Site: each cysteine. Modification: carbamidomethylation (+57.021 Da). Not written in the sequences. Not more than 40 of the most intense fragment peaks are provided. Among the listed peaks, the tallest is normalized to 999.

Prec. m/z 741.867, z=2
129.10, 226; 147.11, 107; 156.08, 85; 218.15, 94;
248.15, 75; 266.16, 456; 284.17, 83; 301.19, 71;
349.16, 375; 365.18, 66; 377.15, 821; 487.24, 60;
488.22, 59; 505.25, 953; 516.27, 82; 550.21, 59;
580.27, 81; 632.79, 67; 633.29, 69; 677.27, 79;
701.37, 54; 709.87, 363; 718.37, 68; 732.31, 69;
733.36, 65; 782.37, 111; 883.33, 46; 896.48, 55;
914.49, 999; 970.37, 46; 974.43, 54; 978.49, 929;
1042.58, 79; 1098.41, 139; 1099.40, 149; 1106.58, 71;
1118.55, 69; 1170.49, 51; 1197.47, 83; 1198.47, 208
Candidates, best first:
- (-17.03)-QQHKPVTTSGAM(+15.99)AK | high
PTMs: cyclisation to pyroglutamate on the N-terminus and oxidation on M12
Chemical formula: C62H103N19O21S
Calculated mass: 1481.7297 Da
Source protein: Cyclohex-1-ene-1-carbonyl-CoA dehydrogenase (Fjoh_1932, A5FIK9)
Location: 307-320
Order not fixed by the main ion series: Q1-H3, P5-V6, S9-A11
Annotation:
y1-H2O	129.10
y1	147.11
y2	218.15
int(HK)	266.16
y3-CH4SO	301.19
a3	349.16
y3	365.18
b3	377.15
b4-H2O	487.24
b4-NH3	488.22
b4	505.25
y6-CH4SO	516.27
y6	580.27
b12++	633.29
b6	701.37
precursor-CH4SO++	709.87
y8-CH4SO	718.37
precursor-NH3++	733.36
y8	782.37
y10-CH4SO	914.49
y10	978.49
y11-CH4SO	1042.58
y11	1106.58
b11	1118.55

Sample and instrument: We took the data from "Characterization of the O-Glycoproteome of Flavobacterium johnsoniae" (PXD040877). The specimen is from Flavobacterium johnsoniae UW101. Conditions of this sample: strain: UW101; material: soluble fraction; extract: SDS-PAGE gel bands, trypsin digest. Protease: trypsin. Instrument: Orbitrap Fusion Lumos.